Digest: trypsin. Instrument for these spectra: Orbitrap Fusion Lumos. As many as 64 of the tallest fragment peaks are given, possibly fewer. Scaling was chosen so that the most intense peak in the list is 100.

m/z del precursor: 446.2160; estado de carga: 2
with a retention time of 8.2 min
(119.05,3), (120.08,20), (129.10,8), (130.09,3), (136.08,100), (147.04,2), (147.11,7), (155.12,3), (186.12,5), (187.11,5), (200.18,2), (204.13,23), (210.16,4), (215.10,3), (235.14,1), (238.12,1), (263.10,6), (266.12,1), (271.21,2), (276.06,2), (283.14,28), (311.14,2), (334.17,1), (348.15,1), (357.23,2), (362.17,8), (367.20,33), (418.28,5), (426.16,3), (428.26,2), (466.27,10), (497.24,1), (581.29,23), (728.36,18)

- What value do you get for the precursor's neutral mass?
  890.417 Da, found by subtracting 1.00728 from the m/z and multiplying the difference by 2.

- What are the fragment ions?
  147.11: y1 +K
204.13: y2 +G
367.20: y3 +Y
466.27: y4 +V
581.29: y5 +D
728.36: y6 +F
311.14: b2 +YF
426.16: b3 +D
129.10: y1-H2O
130.09: y1-NH3
186.12: y2-H2O
187.11: y2-NH3
283.14: a2
215.10: internal DV
263.10: internal FD
362.17: internal FDV
120.08: F immonium
136.08: Y immonium

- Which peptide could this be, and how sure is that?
  - YFDVYGK [high, 99%]